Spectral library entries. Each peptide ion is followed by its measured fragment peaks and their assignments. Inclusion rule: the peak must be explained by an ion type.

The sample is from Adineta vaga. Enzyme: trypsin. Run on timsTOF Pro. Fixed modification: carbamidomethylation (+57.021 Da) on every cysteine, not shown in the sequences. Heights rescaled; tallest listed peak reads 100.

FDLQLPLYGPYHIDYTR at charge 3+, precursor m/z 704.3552
211.15,2 internal-LP
242.15,2 internal-LQ
355.23,1 internal-LQL
357.18,2 internal-DLQ
376.19,6 b3
402.71,1 y6^2
439.23,7 y3
452.29,1 internal-LQLP
476.25,1 a4
487.22,2 b4-17
504.24,7 b4
554.26,1 y4
561.27,7 y9^2
600.30,2 b5-17
667.34,4 y5
738.87,1 y12-18^2
967.47,1 y7
982.50,2 y16^2
1064.52,5 y8
1121.54,3 y9
1284.60,18 y10
1494.74,100 y12
1607.82,27 y13
1718.86,7 y14-17
1735.88,9 y14
1848.96,16 y15
Estimated probability: 0.99

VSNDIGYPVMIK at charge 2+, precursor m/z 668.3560
230.08,3 internal-ND
283.14,2 b3-18
317.11,15 internal-SND
328.17,5 internal-PVM
343.16,9 internal-NDI
391.24,9 y3
398.17,3 b4-18
416.18,27 b4
417.21,3 internal-GYPV
441.25,4 internal-PVMI
501.27,8 a5
529.26,7 b5
587.36,54 y5
659.35,3 precursor-18^2
750.42,16 y6
807.44,100 y7
920.53,24 y8
1035.55,18 y9
1076.51,2 b10
1149.60,9 y10
1219.60,3 y11-17
1236.63,11 y11
Estimated probability: 0.99

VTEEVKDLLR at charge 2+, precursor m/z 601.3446
229.12,2 internal-EV
288.21,1 y2
312.16,4 b3-18
330.17,2 b3
360.14,5 internal-TEE
372.24,3 y6^2
401.29,12 y3
431.22,3 a4
436.76,5 y7^2
459.21,8 b4
516.31,18 y4
530.28,2 a5
540.27,1 b5-18
542.80,5 y9-18^2
558.28,1 b5
592.33,1 precursor-18^2
592.84,4 precursor-17^2
627.39,3 y5-17
644.41,46 y5
743.48,37 y6
801.41,3 b7
854.51,7 y7-18
855.49,4 y7-17
872.52,31 y7
983.56,14 y8-18
984.54,1 y8-17
1001.56,52 y8
1027.57,2 b9
1102.61,65 y9
1201.68,100 precursor
Estimated probability: 0.99

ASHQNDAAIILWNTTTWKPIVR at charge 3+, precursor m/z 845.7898
424.20,3 b4
484.32,7 y4
612.42,4 y5
724.30,3 b7
759.38,3 b14-18^2
795.34,7 b8
798.50,6 y6
899.55,7 y7
908.42,11 b9
1000.60,5 y8
1021.51,10 b10
1101.64,9 y9
1122.58,5 b20-18^2
1134.59,6 b11
1215.69,8 y10
1401.77,8 y11
2112.16,6 y18
2240.22,8 y19
2464.32,3 y21
2535.35,100 precursor
Estimated probability: 0.99